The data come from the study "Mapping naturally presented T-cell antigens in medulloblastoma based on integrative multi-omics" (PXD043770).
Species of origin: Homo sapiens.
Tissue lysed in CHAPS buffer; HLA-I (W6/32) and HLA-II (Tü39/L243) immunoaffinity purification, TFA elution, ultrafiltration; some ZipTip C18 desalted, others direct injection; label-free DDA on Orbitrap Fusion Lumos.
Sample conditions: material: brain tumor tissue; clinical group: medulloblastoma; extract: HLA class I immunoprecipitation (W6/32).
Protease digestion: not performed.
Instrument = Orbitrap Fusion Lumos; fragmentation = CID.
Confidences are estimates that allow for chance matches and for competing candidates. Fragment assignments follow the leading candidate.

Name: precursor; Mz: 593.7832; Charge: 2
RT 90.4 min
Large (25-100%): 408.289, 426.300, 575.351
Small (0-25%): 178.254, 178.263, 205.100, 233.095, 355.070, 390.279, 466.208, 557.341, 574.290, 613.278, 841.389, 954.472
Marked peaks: a2 (205.100) | b2 (233.095) | y3 (466.208) | b5 (574.290) | y4 (613.278) | y6 (841.389) | y7 (954.472)
Call: TMLDLFFHY
Reliability: 90%
Monoisotopic mass: 1185.5529 Da
Precursor error: -0.9 ppm
Cleavages seen: 4 of 8
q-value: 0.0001
From protein: Serine/threonine-protein phosphatase 6 regulatory subunit 1 (PPP6R1, Q9UPN7)
Residues: 385-393
Taxon: Homo sapiens
Observed mass: 1185.552 Da
Order taken from the database: T1-M2, D4-L5, F7-Y9